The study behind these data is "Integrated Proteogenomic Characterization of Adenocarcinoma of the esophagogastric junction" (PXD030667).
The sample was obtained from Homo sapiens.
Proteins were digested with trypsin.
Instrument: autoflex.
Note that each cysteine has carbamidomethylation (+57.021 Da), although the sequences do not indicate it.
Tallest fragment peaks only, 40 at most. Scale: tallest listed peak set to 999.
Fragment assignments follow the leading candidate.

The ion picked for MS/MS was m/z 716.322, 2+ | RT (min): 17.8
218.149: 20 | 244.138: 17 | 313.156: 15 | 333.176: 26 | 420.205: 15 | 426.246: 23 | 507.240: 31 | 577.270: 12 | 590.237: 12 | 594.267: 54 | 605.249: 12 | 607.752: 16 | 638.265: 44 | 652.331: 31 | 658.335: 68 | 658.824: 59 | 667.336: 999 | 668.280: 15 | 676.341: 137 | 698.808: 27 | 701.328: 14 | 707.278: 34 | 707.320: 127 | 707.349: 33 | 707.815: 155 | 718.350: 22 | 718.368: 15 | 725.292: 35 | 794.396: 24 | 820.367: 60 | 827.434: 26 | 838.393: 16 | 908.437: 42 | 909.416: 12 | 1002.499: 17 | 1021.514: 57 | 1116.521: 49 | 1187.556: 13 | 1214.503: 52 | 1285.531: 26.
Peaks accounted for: 218.149 y2, 244.138 b2, 313.156 b3-H3PO4, 333.176 y3, 420.205 y4, 426.246 b4-H3PO4, 507.240 y5, 594.267 y6, 607.752 b11(2+), 638.265 b5, 667.336 parent-H3PO4(2+), 707.278 b6-H2O, 707.320 parent-H2O(2+), 707.349 y7, 707.815 parent-NH3(2+), 725.292 b6, 794.396 y8, 820.367 b7-H2O, 827.434 b8-H3PO4, 838.393 b7, 908.437 y9, 1021.514 y10, 1116.521 b11-H3PO4, 1187.556 b12-H3PO4, 1214.503 b11, 1285.531 b12
Hits: {"RSS(ph)LNSISSSDAK": "likely, 80%", "RS(ph)SLNSISSSDAK": "long shot, 15%"}
Organism: Homo sapiens